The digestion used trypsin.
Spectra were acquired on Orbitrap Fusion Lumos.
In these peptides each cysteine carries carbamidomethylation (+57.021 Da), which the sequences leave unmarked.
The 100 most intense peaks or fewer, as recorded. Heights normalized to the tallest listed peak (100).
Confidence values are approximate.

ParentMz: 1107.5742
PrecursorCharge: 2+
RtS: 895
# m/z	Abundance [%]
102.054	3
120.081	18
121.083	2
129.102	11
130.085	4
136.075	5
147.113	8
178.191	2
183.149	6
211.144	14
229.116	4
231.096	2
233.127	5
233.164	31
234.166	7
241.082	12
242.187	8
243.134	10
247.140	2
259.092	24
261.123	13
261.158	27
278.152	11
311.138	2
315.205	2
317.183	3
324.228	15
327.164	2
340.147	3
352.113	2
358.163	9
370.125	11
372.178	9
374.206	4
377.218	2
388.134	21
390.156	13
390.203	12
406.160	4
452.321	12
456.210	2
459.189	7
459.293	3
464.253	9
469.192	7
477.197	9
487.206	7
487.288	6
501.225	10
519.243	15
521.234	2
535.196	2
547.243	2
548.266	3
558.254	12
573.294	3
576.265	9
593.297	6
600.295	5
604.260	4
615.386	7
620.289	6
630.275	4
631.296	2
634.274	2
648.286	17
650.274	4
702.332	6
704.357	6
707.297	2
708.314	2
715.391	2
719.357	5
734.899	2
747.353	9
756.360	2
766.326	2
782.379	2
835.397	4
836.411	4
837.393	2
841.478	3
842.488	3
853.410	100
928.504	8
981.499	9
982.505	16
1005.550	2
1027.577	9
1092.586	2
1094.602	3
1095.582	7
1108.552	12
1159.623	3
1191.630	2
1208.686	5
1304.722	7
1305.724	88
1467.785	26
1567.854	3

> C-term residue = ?
Lysine (K).

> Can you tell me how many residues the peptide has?
Residues: 18.

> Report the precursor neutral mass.
From (m/z − 1.00728) × 2 we get 2213.134 Da.

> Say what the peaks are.
147.113 (y1+), 278.152 (y2+), 377.218 (y3+), 464.253 (y4+), 593.297 (y5+), 756.360 (y6+), 853.410 (y7+), 981.499 (y8+), 1094.602 (y9+), 1304.722 (y11+), 1467.785 (y12+), 261.158 (b2+), 390.203 (b3+), 519.243 (b4+), 648.286 (b5+), 747.353 (b6+), 129.102 (y1-H2O+), 130.085 (y1-NH3+), 261.123 (y2-NH3+), 576.265 (y5-NH3+), 835.397 (y7-H2O+), 501.225 (b4-H2O+), 630.275 (b5-H2O+), 233.164 (a2+), 620.289 (a5+), 719.357 (a6+), 183.149 (int. PL-CO), 211.144 (int. PL), 229.116 (int. EV), 231.096 (int. EE-CO), 241.082 (int. EE-H2O), 242.187 (int. LK), 243.134 (int. LE), 259.092 (int. EE), 324.228 (int. PLL), 340.147 (int. EEV-H2O), 358.163 (int. EEV), 370.125 (int. EEE-H2O), 372.178 (int. LEE), 374.206 (int. YPL), 388.134 (int. EEE), 452.321 (int. PLLK), 477.197 (int. PYES), 487.206 (int. EEEV), 487.288 (int. YPLL), 102.054 (Imm-E), 120.081 (Imm-F), 136.075 (Imm-Y), 121.083 (Imm-F M+1), 234.166 (a2+ M+1)

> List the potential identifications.
FLEEEVYPLLKPYESVMK
Match probability: 99%

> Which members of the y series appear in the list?
y1, y2, y3, y4, y5, y6, y7, y8, y9, y11 and y12.

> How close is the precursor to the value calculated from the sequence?
Calc. m/z 1107.5738, error +0.4 ppm.

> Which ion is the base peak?
m/z 853.410 is y7+: the last 7 residues (PYESVMK), charge 1+.

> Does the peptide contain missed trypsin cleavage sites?
Zero missed sites.